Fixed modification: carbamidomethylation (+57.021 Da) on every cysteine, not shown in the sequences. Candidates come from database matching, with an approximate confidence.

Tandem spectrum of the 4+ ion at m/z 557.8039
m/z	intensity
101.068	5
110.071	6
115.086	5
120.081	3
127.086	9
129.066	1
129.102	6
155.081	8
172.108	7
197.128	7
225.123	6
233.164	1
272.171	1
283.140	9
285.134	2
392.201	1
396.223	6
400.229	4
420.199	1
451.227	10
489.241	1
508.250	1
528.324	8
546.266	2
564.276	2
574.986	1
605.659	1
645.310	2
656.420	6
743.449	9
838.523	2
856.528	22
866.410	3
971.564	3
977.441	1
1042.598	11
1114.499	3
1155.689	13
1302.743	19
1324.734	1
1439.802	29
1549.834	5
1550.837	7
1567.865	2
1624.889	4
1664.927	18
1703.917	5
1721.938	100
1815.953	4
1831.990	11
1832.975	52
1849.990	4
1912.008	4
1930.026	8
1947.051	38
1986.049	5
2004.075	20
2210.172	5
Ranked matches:
  [Gln->pyro-Glu]-QLGPQGPQHFIADLSKKQRP 0.99
Modifications: cyclisation to pyroglutamate on the N-terminus
Intensity explained: 87%
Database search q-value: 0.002
Source protein: Gastrin (Gast, P48757)
Organism: Mus musculus
Fragment matches:
- 110.071: immonium H
- 120.081: immonium F
- 127.086: internal-GP-CO
- 155.081: internal-GP
- 197.128: a2
- 225.123: b2
- 272.171: y2
- 283.140: internal-GPQ
- 285.134: internal-HF
- 396.223: internal-LGPQ
- 400.229: y3
- 420.199: internal-GPQH
- 489.241: b5-H2O
- 508.250: internal-PQGPQ
- 528.324: y4
- 546.266: b6-H2O
- 564.276: b6
- 645.310: internal-PQGPQH
- 656.420: y5
- 743.449: y6
- 838.523: y7-H2O
- 856.528: y7
- 971.564: y8
- 1042.598: y9
- 1155.689: y10
- 1302.743: y11
- 1439.802: y12
- 1550.837: y13-NH3
- 1567.865: y13
- 1664.927: y14
- 1703.917: y15-H2O
- 1721.938: y15
- 1831.990: y16-H2O
- 1832.975: y16-NH3
- 1849.990: y16
- 1930.026: y17-NH3
- 1947.051: y17
- 1986.049: y18-H2O
- 2004.075: y18

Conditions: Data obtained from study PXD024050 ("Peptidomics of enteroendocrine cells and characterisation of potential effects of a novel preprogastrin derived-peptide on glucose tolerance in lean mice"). The biological source of the sample is Mus musculus. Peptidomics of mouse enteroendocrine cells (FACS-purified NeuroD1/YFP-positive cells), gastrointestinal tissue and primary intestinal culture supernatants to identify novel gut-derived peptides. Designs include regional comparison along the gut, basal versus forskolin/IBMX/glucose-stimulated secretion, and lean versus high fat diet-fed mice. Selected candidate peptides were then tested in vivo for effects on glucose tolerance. Was there a digestion step? No, the peptides were measured without protease treatment. Instrument = Q Exactive.